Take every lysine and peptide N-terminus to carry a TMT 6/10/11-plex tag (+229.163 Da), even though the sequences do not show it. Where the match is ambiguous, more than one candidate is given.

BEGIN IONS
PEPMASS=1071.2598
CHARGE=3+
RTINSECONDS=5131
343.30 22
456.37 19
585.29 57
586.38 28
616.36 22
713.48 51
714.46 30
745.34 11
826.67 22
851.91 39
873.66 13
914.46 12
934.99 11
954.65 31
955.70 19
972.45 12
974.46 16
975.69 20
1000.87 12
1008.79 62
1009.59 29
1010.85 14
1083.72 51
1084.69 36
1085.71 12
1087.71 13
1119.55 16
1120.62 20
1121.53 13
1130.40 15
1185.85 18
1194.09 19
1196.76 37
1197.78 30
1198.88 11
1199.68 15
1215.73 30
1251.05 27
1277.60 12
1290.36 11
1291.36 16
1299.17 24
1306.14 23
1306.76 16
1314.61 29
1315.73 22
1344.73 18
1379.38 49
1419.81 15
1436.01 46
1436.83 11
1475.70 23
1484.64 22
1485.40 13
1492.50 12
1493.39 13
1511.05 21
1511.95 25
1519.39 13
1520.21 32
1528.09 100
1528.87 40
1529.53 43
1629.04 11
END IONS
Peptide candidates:
#1 LLEQLQEIGQEKEQLTQELQEAR | 99%
Monoisotopic mass: 3210.7502 Da
Intensity explained: 49%
Backbone bonds with an ion: 16 of 22
Organism: Homo sapiens
Observed mass: 3210.758 Da
Residues whose order the peaks leave open: G9-E11, T16-Q17, L19-A22
Assignments: 616.36 is y5; 745.34 is y6; 974.46 is y8; 1087.71 is y9; 1215.73 is y10; 1344.73 is y11; 851.91 is y12++; 1008.79 is y15++; 1194.09 is y18++; 1314.61 is y20++; 343.30 is b1; 456.37 is b2; 585.29 is b3; 713.48 is b4; 826.67 is b5; 954.65 is b6; 1083.72 is b7; 1196.76 is b8; 934.99 is b12++; 1119.55 is b15++; 1299.17 is b18++; 1519.39 is b22++; 1120.62 is y17-H2O++; 586.38 is b3 isotope; 714.46 is b4 isotope; 955.70 is b6 isotope; 1084.69 is b7 isotope; 1197.78 is b8 isotope

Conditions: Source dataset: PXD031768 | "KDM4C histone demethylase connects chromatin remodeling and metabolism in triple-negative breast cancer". Source organism: Homo sapiens. KDM4C chromatin immunoprecipitation on magnetic beads, on-bead trypsin digestion, C18 cleanup, TMT-10plex labelling, high-pH reversed-phase fractionation, Dionex Ultimate 3000 UHPLC with LTQ Orbitrap Velos. Conditions of this sample: extract: KDM4C chromatin immunoprecipitation (RIME). Cleaved with trypsin. The instrument was LTQ Orbitrap Velos, and the fragmentation method was CID. Expect fragment mass errors of up to 0.5 m/z.